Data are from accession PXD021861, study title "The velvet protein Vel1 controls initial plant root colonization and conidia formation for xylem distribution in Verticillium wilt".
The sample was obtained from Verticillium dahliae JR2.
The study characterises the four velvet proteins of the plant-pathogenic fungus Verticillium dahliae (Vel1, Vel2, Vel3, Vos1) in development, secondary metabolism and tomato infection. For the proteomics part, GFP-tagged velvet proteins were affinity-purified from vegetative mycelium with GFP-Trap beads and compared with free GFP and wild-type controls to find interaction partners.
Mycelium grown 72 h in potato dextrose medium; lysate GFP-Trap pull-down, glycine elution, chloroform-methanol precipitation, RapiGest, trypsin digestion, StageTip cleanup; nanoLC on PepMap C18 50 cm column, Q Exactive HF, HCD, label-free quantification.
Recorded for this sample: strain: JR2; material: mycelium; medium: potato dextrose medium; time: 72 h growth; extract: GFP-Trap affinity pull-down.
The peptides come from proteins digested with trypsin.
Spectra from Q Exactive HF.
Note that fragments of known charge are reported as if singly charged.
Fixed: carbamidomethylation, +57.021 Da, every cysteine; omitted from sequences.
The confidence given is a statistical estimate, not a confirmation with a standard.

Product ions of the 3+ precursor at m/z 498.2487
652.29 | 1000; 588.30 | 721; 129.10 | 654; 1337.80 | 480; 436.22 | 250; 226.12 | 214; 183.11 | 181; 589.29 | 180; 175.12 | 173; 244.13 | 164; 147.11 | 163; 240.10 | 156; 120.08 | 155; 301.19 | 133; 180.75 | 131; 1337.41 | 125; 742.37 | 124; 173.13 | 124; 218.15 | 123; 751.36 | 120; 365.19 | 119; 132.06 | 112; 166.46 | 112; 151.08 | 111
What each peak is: y1 +K 147.11, y2 +A 218.15, y3 +M(+15.99) 365.19, y4 +A 436.22, y6 +SE 652.29, y7 +V 751.36, b2 +DK 244.13, b6 742.37, y1-18 129.10, y6-64 588.30, b2-18 226.12
Proposed sequence: DKIEQQVSEAM(+15.99)AK
Estimated confidence: firm
PTMs: oxidation on M11 | Chemical formula: C61H105N17O24S | Share of listed intensity explained: 63% | Cleavages seen: 7 of 12 | Measured neutral mass: 1491.724 Da | Residues the ladder does not order: D1-K2, I3-Q6, S8-E9